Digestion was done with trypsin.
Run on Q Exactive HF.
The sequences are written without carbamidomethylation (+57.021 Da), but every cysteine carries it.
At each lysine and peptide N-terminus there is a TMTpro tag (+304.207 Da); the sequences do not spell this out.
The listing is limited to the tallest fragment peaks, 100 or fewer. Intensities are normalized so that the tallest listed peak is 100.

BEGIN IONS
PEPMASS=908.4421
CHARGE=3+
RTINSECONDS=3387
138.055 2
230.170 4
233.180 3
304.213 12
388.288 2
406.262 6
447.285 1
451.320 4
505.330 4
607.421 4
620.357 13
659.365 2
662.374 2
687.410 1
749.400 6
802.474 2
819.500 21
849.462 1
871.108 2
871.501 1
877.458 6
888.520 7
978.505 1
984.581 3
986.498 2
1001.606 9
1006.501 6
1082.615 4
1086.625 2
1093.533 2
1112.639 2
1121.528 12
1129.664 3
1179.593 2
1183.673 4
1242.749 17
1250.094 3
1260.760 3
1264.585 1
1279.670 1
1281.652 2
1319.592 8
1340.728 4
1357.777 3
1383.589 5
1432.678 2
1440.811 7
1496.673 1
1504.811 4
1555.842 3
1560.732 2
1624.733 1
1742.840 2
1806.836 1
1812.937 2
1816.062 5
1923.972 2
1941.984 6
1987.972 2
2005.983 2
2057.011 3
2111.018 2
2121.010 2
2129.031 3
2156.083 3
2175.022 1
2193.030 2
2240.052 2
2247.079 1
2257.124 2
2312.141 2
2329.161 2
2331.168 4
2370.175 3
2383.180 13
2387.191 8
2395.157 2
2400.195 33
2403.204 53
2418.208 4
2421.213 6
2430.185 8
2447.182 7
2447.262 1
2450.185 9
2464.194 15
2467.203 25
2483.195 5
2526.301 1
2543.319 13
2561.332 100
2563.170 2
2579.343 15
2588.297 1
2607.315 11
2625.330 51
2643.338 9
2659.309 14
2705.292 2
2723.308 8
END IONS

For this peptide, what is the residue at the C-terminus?
It is lysine (K).

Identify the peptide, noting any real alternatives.
TVDEQEDM[Oxidation]DLQIS[Phospho]PDRK (high)

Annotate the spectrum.
819.500 [y4], 1242.749 [y8-H3PO4], 620.357 [b3], 304.213 [y2^2], 1121.528 [b7], 1001.606 [y6-H3PO4], 1319.592 [b9-CH4SO], 2723.308 [precursor], 888.520 [y5-H3PO4], 749.400 [b4], 1006.501 [b6], 406.262 [b1], 877.458 [b5], 1383.589 [b9], 505.330 [b2], 1504.811 [y10-H3PO4], 607.421 [y2], 451.320 [y1], 1340.728 [y8], 1129.664 [y7-H3PO4], 1357.777 [y9-H3PO4], 2005.983 [y14-H3PO4], 1093.533 [a7], 1560.732 [b11-CH4SO], 802.474 [y4-NH3], 2121.010 [y15-H3PO4], 986.498 [y5], 1432.678 [b10-CH4SO], 978.505 [a6], 849.462 [a5], 1806.836 [b13-H3PO4], 1624.733 [b11], 1496.673 [b10], 2175.022 [b16-H3PO4]

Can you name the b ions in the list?
b1, b2, b3, b4, b5, b6, b7, b9, b10 and b11.

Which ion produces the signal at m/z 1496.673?
The signal at m/z 1496.673 is annotated b10: the first 10 residues (TVDEQEDMDL), charge 1+.

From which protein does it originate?
Ankyrin 2 (Ank2, F1M5N3), residues 2080 to 2096; the same sequence is also encoded elsewhere (other genes: 1).

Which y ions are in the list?
y1, y2, y4, y5 and y8.